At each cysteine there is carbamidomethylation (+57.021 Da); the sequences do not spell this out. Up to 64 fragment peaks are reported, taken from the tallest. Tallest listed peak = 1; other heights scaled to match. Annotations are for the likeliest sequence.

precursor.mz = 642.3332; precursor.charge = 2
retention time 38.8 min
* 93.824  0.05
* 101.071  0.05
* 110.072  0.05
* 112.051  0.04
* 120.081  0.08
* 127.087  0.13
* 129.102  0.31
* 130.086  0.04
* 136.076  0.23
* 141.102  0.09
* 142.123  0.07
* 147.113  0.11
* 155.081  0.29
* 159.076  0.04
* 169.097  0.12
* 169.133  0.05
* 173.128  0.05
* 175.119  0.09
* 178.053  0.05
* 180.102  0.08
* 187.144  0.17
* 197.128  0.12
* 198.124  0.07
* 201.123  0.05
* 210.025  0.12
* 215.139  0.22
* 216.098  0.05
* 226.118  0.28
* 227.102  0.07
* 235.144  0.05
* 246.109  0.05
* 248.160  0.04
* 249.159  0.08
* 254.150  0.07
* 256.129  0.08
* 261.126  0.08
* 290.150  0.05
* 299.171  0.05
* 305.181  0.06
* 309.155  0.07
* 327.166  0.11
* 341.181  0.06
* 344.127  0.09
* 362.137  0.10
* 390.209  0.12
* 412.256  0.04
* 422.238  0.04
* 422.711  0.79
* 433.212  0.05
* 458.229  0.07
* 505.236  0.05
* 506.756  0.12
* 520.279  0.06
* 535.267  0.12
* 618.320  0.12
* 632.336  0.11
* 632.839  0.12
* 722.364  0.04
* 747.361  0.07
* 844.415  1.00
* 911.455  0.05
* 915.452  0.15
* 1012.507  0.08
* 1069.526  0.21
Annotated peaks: y1 = 175.12 | y3 = 390.21 | y4 = 505.24 | y5 = 618.32 | y6 = 747.36 | y7 = 844.42 | y7^2+ = 422.71 | y8 = 915.45 | y8^2+ = 458.23 | y9 = 1012.51 | y9^2+ = 506.76 | y10 = 1069.53 | y10^2+ = 535.27 | b2 = 215.14 | b2-H2O = 197.13 | b3-H2O = 254.15 | b5-H2O = 422.24 | a2 = 187.14 | GP-CO internal = 127.09 | PA-CO internal = 141.10 | GP internal = 155.08 | TG internal = 159.08 | PA internal = 169.10 | SQ internal = 216.10 | GPA internal = 226.12 | PE internal = 227.10 | TGP internal = 256.13 | TGPA internal = 327.17 | immonium Q = 101.07
Potential peptides:
  LTGPAPELDSQR (prob. 99%)
Elemental formula: C54H90N16O20; Precursor mass error: +0.1 ppm; Bond coverage: 9 of 11; From protein: Cytochrome P450 (PLOB_00029058, A0ABN8RWK6); Order not shown by the fragments: L1-T2, S10-Q11

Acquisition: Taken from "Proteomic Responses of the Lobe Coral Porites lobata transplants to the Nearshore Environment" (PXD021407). Origin (species): Porites lobata. Experimental condition: material: coral fragment; extract: host S9 post-mitochondrial protein fraction, tryptic digest. The digest was prepared with trypsin. Instrument: Q Exactive; fragmentation: HCD.